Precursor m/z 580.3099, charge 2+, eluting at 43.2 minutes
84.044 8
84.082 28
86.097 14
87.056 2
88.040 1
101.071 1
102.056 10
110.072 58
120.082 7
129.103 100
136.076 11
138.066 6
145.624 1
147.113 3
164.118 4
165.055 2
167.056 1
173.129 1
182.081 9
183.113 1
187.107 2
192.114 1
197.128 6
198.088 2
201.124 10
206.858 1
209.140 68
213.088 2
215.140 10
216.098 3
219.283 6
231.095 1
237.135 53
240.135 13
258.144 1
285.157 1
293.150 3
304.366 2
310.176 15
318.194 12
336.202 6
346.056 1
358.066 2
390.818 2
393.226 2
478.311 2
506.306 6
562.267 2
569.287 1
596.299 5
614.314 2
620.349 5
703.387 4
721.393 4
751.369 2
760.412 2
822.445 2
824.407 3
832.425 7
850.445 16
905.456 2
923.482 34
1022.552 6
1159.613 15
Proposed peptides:
1. HVVGLNTEKY - 0.99
Mods: none; Theoretical neutral mass: 1158.6033 Da; Precursor error: +1.7 ppm; Share of listed intensity explained: 70%; Cleavages seen: 9 of 9; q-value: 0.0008; Measured neutral mass: 1158.605 Da
Interpreted peaks:
84.044 8 imm(E-18)
84.082 28 imm(K-17)
86.097 14 imm(L/I)
87.056 2 imm(N)
88.040 1 unknown
101.071 1 unknown
102.056 10 imm(E)
110.072 58 imm(H)
120.082 7 unknown
129.103 100 unknown
136.076 11 imm(Y)
138.066 6 unknown
145.624 1 unknown
147.113 3 unknown
164.118 4 unknown
165.055 2 unknown
167.056 1 unknown
173.129 1 unknown
182.081 9 y1
183.113 1 unknown
187.107 2 unknown
192.114 1 unknown
197.128 6 unknown
198.088 2 internal NT-18
201.124 10 unknown
206.858 1 unknown
209.140 68 a2
213.088 2 internal TE-18
215.140 10 unknown
216.098 3 internal NT
219.283 6 unknown
231.095 1 internal TE
237.135 53 b2
240.135 13 internal EK-18
258.144 1 internal EK
285.157 1 internal GLN
293.150 3 y2-17
304.366 2 unknown
310.176 15 y2
318.194 12 b3-18
336.202 6 b3
346.056 1 unknown
358.066 2 unknown
390.818 2 unknown
393.226 2 b4
478.311 2 a5
506.306 6 b5
562.267 2 unknown
569.287 1 unknown
596.299 5 unknown
614.314 2 unknown
620.349 5 b6
703.387 4 b7-18
721.393 4 b7
751.369 2 unknown
760.412 2 unknown
822.445 2 a8
824.407 3 y7
832.425 7 b8-18
850.445 16 b8
905.456 2 y8-18
923.482 34 y8
1022.552 6 y9
1159.613 15 prec

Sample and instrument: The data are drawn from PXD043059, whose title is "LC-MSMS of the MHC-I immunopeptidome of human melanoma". The sample was taken from Homo sapiens. Conditions of this sample: extract: MHC class I immunoprecipitated peptides. The peptides were not produced by a protease digestion step. Instrument = orbitrap.